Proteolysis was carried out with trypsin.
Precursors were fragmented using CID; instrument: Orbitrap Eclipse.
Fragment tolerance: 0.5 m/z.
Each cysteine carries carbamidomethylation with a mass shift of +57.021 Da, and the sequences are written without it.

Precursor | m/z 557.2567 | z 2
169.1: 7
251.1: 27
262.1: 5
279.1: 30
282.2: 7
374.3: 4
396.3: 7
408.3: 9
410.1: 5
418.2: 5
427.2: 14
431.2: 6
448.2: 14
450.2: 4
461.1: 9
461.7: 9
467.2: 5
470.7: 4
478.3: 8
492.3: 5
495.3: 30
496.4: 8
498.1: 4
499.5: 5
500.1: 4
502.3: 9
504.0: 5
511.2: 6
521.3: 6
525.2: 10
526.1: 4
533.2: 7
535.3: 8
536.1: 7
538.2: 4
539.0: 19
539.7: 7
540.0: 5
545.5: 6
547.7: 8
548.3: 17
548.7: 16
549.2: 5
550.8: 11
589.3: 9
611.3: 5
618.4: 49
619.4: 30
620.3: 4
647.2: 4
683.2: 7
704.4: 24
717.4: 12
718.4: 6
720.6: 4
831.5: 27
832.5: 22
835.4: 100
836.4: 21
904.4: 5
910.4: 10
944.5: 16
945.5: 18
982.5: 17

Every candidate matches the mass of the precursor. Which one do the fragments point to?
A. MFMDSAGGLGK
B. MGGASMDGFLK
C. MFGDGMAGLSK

A, peptide MFMDSAGGLGK. The counts of b and y ions that match are 13 for A, 2 for B and 4 for C.

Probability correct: 0.99
Peak identities:
ion	m/z
a2	251.1
b2	279.1
y4	374.3
b3	410.1
y9²⁺	418.2
y5	431.2
y6	502.3
b4	525.2
b4 13C	526.1
precursor-H2O²⁺	548.3
y7	589.3
b6	683.2
y8	704.4
y9	835.4
y9 13C	836.4
b9	910.4
y10	982.5